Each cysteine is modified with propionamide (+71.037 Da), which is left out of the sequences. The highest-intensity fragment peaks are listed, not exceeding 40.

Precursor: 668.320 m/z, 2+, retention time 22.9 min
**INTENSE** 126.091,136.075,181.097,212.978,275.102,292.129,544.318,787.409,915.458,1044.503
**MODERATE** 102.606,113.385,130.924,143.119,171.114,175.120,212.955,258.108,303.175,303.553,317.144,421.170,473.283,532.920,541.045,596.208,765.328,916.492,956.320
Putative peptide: YQEQGGEAGLQR (prob. 0.99)
Elemental formula: C55H86N18O21
Calculated monoisotopic mass: 1334.6215 Da
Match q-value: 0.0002
Protein match: Drebrin-like protein (DBNL, A6H7G2)
Residues: 224-235
Organism: Bos taurus
Order not fixed by the main ion series: Y1-Q2, G5-E7, G9-L10
Peak annotations: 136.08 -> imm(Y); 143.12 -> int GL-CO; 171.11 -> int GL; 175.12 -> y1+; 258.11 -> int QE; 275.10 -> b2-NH3+; 292.13 -> b2+; 303.18 -> y2+; 421.17 -> b3+; 473.28 -> y4+; 544.32 -> y5+; 787.41 -> y8+; 915.46 -> y9+; 1044.50 -> y10+

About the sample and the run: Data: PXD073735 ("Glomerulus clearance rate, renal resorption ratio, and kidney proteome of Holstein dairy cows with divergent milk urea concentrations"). Source species: Bos taurus. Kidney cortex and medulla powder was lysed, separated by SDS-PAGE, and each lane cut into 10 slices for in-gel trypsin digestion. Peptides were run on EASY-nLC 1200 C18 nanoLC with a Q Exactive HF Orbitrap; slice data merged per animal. Recorded for this sample: strain: German Holstein; material: kidney cortex and medulla; medium: total mixed ration, 15% crude protein. The proteins were cleaved with trypsin. The spectra were recorded on Q Exactive HF.